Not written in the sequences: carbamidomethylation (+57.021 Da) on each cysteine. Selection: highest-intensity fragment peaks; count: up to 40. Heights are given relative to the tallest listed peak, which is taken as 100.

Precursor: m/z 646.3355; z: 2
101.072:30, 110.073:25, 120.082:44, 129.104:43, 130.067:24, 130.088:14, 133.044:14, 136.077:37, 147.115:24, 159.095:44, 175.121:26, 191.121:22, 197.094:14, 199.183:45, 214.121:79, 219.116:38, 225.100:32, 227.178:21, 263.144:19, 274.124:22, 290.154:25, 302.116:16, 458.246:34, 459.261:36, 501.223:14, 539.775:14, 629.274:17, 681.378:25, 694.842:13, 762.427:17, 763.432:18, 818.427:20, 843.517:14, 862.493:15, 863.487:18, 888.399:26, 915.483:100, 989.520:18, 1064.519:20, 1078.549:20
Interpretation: VNYPMENGIVR
Posterior probability: 80%
Other possibilities: another sequence or form - 20%
Peak assignments: 175.121 = y1; 818.427 = y7; 915.483 = y8; 458.246 = y8²⁺; 1078.549 = y9; 539.775 = y9²⁺; 214.121 = b2; 197.094 = b2-NH3; 136.077 = immonium Y

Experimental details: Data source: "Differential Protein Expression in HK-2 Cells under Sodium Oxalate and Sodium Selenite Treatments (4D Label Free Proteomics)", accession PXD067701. The origin of the sample is Homo sapiens. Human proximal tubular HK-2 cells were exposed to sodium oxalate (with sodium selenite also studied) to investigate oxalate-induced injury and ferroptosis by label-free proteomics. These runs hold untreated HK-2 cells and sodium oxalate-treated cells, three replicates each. Experimental condition: strain: HK-2; material: cells. Digestion protease: trypsin. MS/MS on Q Exactive, fragmentation by HCD.